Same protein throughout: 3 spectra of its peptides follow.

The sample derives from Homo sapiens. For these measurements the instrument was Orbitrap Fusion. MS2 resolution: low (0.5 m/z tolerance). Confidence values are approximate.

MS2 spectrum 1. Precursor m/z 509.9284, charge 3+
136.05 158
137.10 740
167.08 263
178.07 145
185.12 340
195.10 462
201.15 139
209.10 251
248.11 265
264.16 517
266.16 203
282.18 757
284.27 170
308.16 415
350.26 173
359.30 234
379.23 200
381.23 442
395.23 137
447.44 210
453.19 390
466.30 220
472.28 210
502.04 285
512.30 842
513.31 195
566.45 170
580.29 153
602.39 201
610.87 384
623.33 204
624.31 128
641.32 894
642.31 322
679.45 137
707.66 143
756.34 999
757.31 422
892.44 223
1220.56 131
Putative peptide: LGHAEQK[+8.0142]DEMVPR[+10.0083]
P(correct): 99%
Could also be: none
Ion assignments:
mz,ion
185.12,y1
282.18,y2
381.23,y3
512.30,y4
641.32,y5
756.34,y6
892.44,y7
1220.56,y10
610.87,y10++
679.45,y11++
453.19,y11+++
707.66,y12++
472.28,y12+++
308.16,b3
379.23,b4
167.08,y1-H2O
264.16,y2-H2O
623.33,y5-H2O
566.45,y9-H2O++
513.31,y4 iso1
642.31,y5 iso1
757.31,y6 iso1

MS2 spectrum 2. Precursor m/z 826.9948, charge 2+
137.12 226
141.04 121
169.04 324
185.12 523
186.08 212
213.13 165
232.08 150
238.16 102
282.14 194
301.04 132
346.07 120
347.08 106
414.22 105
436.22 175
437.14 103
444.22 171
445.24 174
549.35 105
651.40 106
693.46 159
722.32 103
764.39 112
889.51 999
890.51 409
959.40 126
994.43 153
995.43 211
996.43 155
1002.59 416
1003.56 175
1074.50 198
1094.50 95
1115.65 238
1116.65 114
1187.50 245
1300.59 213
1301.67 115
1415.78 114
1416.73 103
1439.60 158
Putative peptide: TK[+8.0142]DGQILPVPNVVVR[+10.0083]
P(correct): 99%
Could also be: none
Ion assignments:
mz,ion
185.12,y1
693.46,y6
889.51,y8
445.24,y8++
1002.59,y9
1115.65,y10
1415.78,y13
238.16,b2
651.40,b6
764.39,b7
890.51,y8 iso1
1003.56,y9 iso1
1116.65,y10 iso1
1416.73,y13 iso1

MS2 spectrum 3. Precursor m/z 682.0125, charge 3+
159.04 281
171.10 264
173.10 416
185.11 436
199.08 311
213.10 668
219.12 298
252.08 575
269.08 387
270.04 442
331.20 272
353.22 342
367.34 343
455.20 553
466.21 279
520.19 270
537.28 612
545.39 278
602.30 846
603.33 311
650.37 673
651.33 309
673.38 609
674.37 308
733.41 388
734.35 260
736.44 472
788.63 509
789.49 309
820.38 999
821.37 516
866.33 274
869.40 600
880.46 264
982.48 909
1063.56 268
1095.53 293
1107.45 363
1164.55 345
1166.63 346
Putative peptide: NHTLALTETGSVFAFGENK[+8.0142]
P(correct): 99%
Could also be: none
Ion assignments:
mz,ion
269.08,y2
455.20,y4
602.30,y5
673.38,y6
820.38,y7
1063.56,y10
1164.55,y11
252.08,b2
353.22,b3
466.21,b4
537.28,b5
650.37,b6
880.46,b8
733.41,b7-H2O
520.19,b10++ or b5-NH3
603.33,y5 iso1
651.33,b6 iso1
674.37,y6 iso1
821.37,y7 iso1

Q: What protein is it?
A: Protein RCC2 (RCC2, Q9P258).

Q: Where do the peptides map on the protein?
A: NHTLALTETGSVFAFGENK (212-230), TKDGQILPVPNVVVR (319-333), LGHAEQKDEMVPR (362-374).

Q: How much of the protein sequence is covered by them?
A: 47 of 522 amino acid residues (9%).